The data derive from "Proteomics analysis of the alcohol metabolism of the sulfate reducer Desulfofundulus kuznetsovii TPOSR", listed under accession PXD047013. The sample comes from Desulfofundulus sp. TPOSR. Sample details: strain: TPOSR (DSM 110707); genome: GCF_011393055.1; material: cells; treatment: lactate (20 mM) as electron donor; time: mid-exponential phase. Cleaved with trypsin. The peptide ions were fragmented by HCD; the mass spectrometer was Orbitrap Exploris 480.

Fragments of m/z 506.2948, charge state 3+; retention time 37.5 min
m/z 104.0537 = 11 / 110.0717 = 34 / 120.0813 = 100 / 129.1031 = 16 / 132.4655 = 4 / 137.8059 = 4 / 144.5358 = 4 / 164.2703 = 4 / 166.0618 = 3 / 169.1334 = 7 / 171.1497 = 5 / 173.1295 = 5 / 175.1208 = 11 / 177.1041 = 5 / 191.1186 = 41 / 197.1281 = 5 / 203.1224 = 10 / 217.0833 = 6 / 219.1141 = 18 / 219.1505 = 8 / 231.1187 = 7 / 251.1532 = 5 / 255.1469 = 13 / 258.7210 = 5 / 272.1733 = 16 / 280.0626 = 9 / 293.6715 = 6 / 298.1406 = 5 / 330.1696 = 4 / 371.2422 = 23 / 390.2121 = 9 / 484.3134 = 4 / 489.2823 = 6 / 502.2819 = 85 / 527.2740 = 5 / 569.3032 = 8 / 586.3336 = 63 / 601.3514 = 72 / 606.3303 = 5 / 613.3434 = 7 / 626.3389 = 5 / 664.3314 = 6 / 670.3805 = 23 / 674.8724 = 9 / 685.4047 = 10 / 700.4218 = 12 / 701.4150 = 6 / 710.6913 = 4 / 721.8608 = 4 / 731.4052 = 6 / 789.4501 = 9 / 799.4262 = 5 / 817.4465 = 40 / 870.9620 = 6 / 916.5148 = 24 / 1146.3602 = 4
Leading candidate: KLELEGFVVMVPR
P(correct): 0.99
Mods: none
Formula: C70H117N17O18S
Theoretical neutral mass: 1515.8483 Da
Explained intensity: 57%
Backbone bonds with an ion: 8 of 12
Neutral mass: 1515.863 Da
Residues the ladder does not order: K1-L4, E5-G6
Annotation: 104.0537 -> imm(M), 120.0813 -> imm(F), 169.1334 -> internal-VP-CO, 175.1208 -> y1, 197.1281 -> internal-VP, 203.1224 -> internal-VM-CO, 231.1187 -> internal-VM, 255.1469 -> y2-NH3, 272.1733 -> y2, 371.2422 -> y3, 484.3134 -> b4, 502.2819 -> y4, 601.3514 -> y5, 670.3805 -> b6, 700.4218 -> y6, 789.4501 -> a7, 817.4465 -> b7, 916.5148 -> b8